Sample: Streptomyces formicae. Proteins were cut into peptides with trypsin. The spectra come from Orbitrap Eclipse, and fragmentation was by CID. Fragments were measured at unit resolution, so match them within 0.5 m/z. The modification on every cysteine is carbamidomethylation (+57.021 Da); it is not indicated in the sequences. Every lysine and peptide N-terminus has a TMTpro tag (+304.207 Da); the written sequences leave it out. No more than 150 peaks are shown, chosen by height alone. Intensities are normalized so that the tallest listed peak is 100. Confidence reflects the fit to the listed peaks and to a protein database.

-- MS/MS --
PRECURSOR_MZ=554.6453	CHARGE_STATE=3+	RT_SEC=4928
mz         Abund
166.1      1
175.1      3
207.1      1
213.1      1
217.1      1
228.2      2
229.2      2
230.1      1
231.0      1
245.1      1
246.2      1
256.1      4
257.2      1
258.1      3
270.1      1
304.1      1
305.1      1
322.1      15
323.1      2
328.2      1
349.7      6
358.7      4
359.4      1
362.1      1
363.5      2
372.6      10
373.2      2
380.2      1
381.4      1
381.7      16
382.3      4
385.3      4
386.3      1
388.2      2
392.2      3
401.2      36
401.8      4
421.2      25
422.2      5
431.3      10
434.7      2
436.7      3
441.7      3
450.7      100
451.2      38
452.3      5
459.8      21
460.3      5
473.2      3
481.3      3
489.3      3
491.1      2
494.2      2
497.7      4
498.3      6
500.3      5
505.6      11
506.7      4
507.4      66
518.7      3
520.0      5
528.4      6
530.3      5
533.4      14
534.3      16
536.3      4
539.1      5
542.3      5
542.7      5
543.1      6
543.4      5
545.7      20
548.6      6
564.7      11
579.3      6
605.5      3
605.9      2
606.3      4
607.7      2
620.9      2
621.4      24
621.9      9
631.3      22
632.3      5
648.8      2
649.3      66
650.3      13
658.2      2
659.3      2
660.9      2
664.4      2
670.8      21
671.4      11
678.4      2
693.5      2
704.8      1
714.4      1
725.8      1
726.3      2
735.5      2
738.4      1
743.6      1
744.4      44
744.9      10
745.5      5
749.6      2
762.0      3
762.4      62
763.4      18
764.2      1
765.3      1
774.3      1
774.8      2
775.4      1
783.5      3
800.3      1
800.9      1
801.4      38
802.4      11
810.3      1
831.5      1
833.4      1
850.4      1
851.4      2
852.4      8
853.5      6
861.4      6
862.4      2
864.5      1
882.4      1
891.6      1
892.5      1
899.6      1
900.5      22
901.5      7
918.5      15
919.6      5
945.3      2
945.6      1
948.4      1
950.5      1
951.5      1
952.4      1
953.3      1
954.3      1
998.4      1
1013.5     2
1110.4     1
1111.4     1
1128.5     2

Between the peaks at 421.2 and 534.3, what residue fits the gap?
The distance between the peaks is 113.1, which fits the residue mass of leucine or isoleucine (L/I), 113.1.

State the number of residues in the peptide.
13 residues long.

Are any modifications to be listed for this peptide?
The answer is yes: oxidation on M12.

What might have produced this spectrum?
  GPDGIGVIDLVM(+15.99)R [99%]

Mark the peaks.
175.1 = y1 | 322.1 = y2 | 372.6 = y6-18(2+) or b5(2+) | 381.7 = y6(2+) | 401.2 = b6(2+) | 421.2 = y3 | 422.2 = y3+i | 431.3 = a2 or y7(2+) | 450.7 = b7(2+) | 459.8 = y8(2+) | 507.4 = b8(2+) | 534.3 = y4 | 564.7 = b9(2+) | 621.4 = b10(2+) | 631.3 = b4 | 649.3 = y5 | 650.3 = y5+i | 670.8 = b11(2+) | 744.4 = b5 or b12(2+) | 762.4 = y6 | 763.4 = y6+i | 783.5 = b6-18 | 801.4 = b6 | 802.4 = b6+i | 861.4 = y7 | 862.4 = y7+i | 900.5 = b7 | 918.5 = y8 | 919.6 = y8+i